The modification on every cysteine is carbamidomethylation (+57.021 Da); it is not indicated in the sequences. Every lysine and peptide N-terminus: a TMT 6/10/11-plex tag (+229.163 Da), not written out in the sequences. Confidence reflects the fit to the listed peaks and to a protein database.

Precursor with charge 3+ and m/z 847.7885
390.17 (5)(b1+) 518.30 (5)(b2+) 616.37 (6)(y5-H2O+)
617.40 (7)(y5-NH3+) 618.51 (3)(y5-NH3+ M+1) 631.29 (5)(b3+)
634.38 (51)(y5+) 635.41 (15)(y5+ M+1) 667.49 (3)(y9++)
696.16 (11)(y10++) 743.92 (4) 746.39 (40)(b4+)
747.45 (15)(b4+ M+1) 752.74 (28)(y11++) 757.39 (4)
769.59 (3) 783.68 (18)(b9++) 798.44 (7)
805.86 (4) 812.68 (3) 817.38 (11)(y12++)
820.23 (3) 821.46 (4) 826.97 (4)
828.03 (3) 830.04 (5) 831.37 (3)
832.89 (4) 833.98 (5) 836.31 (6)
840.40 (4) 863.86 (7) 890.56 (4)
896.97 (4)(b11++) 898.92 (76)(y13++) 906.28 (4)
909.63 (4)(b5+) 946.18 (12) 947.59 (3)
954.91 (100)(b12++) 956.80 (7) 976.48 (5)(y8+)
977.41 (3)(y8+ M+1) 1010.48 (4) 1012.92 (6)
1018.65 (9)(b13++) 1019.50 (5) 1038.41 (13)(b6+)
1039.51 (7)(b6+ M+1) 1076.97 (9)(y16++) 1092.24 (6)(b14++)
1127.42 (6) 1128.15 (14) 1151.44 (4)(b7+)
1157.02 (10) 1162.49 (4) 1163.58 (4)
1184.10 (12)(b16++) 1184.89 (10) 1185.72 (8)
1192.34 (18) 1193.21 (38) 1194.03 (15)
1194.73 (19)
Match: CQLDYEIGKLNDQFALR (0.99)
PTMs: only the fixed ones
Calculated mass: 2540.3463 Da
Error: -1.0 ppm
Matched intensity: 64%
Cleavages seen: 14 of 16
Protein match: PX domain-containing protein LEC1 (LEC1, Q06839)
Taxon: Saccharomyces cerevisiae
Neutral mass: 2540.344 Da
Residues whose order the peaks leave open: L10-N11, A15-L16

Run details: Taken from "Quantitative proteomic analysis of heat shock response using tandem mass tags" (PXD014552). The origin of the sample is Saccharomyces cerevisiae. Recorded for this sample: run type: fraction series; method: TMT 2-plex, multinotch SPS-MS3, Orbitrap Fusion; fraction: super-fraction 5. Fragment tolerance: 0.5 m/z.